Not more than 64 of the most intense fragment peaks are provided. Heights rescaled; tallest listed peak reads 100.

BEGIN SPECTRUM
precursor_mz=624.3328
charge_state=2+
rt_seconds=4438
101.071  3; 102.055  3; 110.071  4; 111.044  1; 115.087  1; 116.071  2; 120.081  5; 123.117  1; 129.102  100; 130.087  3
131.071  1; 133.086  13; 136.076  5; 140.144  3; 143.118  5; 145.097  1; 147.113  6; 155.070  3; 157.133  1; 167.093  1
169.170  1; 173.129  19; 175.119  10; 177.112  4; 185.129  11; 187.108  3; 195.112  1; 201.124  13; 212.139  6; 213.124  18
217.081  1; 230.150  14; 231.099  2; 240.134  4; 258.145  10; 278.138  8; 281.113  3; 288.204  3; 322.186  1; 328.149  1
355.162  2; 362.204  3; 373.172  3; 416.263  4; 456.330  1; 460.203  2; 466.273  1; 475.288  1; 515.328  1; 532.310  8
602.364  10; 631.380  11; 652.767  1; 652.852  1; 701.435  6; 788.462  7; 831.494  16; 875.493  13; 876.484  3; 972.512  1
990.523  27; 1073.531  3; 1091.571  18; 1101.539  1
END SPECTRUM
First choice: [Carbamidomethyl]-VTDSSVSVQLR
Confidence: strong, 85%
Formula: C51H90N16O20; Theoretical neutral mass: 1246.6517 Da; Precursor mass error: -0.5 ppm; Matched intensity: 55%; Bonds covered: 10 of 10; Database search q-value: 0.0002; Source protein: F-box only protein 50 (NCCRP1, Q6ZVX7); Position in protein: 264-274; Species: Homo sapiens; Observed mass: 1246.651 Da; Stretches of unproven order: none
Identified fragments: 101.071 [Q immonium], 129.102 [a1], 175.119 [y1], 187.108 [int SV], 217.081 [int TD], 230.150 [a2], 240.134 [b2-H2O], 258.145 [b2], 288.204 [y2], 355.162 [b3-H2O], 373.172 [b3], 416.263 [y3], 460.203 [b4], 515.328 [y4], 602.364 [y5], 701.435 [y6], 788.462 [y7], 875.493 [y8], 972.512 [y9-H2O], 990.523 [y9], 1091.571 [y10]

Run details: The sample analysed here came from Homo sapiens. The proteins had been digested by trypsin. Instrument: Q Exactive (fragmentation by HCD).